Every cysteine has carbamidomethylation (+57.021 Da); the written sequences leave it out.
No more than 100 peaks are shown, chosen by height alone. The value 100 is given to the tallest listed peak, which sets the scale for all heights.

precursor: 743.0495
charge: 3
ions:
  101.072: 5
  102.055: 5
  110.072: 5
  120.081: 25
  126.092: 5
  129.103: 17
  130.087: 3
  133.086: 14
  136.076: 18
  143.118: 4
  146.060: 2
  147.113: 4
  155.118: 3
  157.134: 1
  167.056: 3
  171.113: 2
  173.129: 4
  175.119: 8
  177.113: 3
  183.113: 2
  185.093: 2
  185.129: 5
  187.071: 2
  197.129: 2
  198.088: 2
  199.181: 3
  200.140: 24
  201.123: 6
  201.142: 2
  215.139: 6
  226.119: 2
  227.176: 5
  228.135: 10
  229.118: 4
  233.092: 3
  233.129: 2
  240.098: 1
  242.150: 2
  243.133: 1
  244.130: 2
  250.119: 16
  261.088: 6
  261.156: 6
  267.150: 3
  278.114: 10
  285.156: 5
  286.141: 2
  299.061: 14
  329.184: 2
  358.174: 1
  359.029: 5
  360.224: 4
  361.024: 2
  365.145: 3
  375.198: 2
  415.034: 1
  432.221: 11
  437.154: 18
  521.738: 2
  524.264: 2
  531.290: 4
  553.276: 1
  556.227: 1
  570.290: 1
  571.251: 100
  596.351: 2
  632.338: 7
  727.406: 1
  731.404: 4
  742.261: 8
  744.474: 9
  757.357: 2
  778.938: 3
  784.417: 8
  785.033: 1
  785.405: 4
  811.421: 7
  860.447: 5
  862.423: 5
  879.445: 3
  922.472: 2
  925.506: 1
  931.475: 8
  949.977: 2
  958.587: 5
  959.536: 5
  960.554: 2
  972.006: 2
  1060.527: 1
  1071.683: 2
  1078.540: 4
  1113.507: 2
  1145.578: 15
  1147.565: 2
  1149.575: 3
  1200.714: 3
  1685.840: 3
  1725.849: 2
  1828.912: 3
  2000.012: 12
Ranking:
1. NLTAAAHELVEFFGMHVVGGK, 99%
PTMs: none | Formula: C101H155N27O28S | Mass error: +0.5 ppm | Matched intensity: 26% | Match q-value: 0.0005 | Protein: Coatomer subunit gamma (Tb11.01.3740, Q382Z1) | Protein positions: 796-816 | Taxon: Trypanosoma brucei | Measured neutral mass: 2226.127 Da | Order not fixed by the main ion series: N1-L2, H7-E11, H16-V17
Fragment annotation:
imm E 102.055
imm H 110.072
imm F 120.081
y1-H2O 129.103
y1-NH3 130.087
y1 147.113
a2 200.140
a2 isotope 201.142
b2 228.135
y3-NH3 244.130
y3 261.156
b3 329.184
y4 360.224
y6 596.351
y7 727.406
y8 784.417
y9 931.475
y18 2+ 949.977
y10 1078.540
b11 1149.575
y15 1685.840
y19 2000.012

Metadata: Organism of origin: Trypanosoma brucei. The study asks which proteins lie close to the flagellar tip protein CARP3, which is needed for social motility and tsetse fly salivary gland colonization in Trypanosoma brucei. Experimental condition: material: cells; time: bloodstream form. Cleaved with trypsin. The mass spectrometer was Q Exactive. Where isotope peaks gave a fragment's charge, it was converted to its singly charged m/z.